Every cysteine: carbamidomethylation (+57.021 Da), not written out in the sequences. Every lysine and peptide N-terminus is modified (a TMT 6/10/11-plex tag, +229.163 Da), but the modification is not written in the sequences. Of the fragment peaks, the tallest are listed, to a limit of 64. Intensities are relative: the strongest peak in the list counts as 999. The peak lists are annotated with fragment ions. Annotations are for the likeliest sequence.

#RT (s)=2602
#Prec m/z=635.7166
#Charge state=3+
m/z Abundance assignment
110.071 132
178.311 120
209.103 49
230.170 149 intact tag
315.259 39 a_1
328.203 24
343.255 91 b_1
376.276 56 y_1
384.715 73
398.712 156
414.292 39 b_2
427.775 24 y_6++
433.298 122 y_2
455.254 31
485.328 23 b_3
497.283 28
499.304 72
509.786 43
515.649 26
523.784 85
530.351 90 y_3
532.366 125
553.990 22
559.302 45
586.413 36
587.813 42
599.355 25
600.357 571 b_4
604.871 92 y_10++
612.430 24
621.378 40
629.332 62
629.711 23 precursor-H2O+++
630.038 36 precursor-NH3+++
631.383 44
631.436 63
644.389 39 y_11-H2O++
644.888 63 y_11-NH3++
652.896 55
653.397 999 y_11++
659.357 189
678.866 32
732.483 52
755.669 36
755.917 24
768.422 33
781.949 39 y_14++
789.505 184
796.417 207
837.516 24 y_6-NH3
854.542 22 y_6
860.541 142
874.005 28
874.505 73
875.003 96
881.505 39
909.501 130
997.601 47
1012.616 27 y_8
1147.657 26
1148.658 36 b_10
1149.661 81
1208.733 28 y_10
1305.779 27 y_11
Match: LAADPPVGTPARPGK - 99%
Molecular formula: C80[13C]8H147N21[15N]2O23; Calculated mass: 1904.1249 Da; Precursor error: +1.6 ppm; Explained intensity: 48%; Order not shown by the fragments: P6-V7, G8-T9, A11-R12
Probable second peptide in the scan: LSGGDHIHAGTVVGK, charge 3, m/z 636.04; its peaks: y_3 532.37, y_4 631.44, b_5 659.36, y_5 732.48, y_6 789.51, b_6 796.42, y_7 860.54, b_7 909.50, y_8 997.60

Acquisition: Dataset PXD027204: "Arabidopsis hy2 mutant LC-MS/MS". Sample species: Arabidopsis thaliana. Experimental condition: strain: Col-4; material: seedlings; genotype: wild type; medium: half-strength Murashige and Skoog, 1% sucrose, agar; fraction: 5. Digest: trypsin. Spectra were recorded on Orbitrap Fusion Lumos using HCD fragmentation.